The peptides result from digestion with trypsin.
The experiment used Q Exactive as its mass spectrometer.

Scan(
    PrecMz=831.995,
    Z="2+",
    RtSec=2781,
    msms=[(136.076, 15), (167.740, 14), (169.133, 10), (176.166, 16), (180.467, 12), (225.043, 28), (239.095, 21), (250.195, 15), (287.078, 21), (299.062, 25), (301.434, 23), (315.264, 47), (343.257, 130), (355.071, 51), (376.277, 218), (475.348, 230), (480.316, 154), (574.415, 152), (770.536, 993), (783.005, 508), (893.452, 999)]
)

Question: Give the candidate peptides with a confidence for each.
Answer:
#1 (tmt)-LHY(ph)GLPVVVK(tmt) - firm, 99%

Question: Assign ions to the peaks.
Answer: 136.076 imm. Y, 315.264 a1, 343.257 b1, 376.277 y1, 475.348 y2, 480.316 b2, 574.415 y3, 770.536 y5, 783.005 precursor-H3PO4 2+, 893.452 b5

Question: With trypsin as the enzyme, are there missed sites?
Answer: Missed cleavages: none.

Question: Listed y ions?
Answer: y1, y2, y3 and y5.

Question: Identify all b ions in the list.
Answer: b1, b2 and b5.

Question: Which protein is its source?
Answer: Catenin beta-1 (CTNNB1, P35222), residues 487 to 496.